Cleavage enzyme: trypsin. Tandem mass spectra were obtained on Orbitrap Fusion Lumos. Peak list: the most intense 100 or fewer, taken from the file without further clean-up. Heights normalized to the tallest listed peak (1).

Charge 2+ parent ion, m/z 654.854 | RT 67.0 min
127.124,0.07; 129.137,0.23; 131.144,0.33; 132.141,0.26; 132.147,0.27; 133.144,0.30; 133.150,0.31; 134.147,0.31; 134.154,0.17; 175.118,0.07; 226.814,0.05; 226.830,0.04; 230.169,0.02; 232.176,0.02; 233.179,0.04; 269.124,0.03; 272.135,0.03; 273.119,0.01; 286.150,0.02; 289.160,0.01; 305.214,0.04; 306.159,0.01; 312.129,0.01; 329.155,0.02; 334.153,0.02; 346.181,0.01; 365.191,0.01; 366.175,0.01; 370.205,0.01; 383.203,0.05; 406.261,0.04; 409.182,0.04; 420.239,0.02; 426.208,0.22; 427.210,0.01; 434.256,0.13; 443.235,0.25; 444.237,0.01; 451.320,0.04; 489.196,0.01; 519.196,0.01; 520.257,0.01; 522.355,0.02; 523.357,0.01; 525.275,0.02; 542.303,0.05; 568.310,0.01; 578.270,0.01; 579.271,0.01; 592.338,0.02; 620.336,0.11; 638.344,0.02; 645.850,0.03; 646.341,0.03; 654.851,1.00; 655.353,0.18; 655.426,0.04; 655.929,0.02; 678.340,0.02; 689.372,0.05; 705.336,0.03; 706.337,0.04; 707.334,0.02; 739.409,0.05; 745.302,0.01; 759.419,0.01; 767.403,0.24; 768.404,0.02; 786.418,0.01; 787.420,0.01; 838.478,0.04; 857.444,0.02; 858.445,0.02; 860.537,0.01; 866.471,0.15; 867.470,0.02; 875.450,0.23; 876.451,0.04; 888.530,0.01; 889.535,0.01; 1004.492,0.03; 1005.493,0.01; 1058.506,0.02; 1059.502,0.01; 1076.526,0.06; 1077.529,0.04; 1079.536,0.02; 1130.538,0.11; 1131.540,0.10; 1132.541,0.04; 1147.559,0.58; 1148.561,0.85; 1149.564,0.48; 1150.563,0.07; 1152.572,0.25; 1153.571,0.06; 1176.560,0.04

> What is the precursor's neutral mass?
(m/z − 1.00728) × 2 = 1307.693 Da.

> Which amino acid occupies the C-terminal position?
Arginine, written R.

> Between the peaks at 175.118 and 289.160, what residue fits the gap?
The interval measures 114.042 and matches asparagine (N), residue mass 114.043.

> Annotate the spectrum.
mz,ion
127.124,reporter
129.137,reporter
131.144,reporter
132.141,reporter
132.147,reporter
133.144,reporter
133.150,reporter
134.147,reporter
134.154,reporter
175.118,y1
269.124,int(PGN)
272.135,y2-NH3
289.160,y2
305.214,whole tag
329.155,y3-NH3
346.181,y3
406.261,a1
426.208,y4-NH3
427.210,y4-NH3 isotope
434.256,b1
443.235,y4
444.237,y4 isotope
525.275,y5-NH3
542.303,y5
592.338,a2
620.336,b2
645.850,p-H2O 2+
646.341,p-NH3 2+
654.851,p 2+
655.353,p 2+ isotope
689.372,y6
739.409,a3
767.403,b3
768.404,b3 isotope
838.478,a4
866.471,b4
867.470,b4 isotope
875.450,y7
876.451,y7 isotope

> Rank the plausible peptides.
[TMTpro]-EWFVPGNR
Probability: 0.99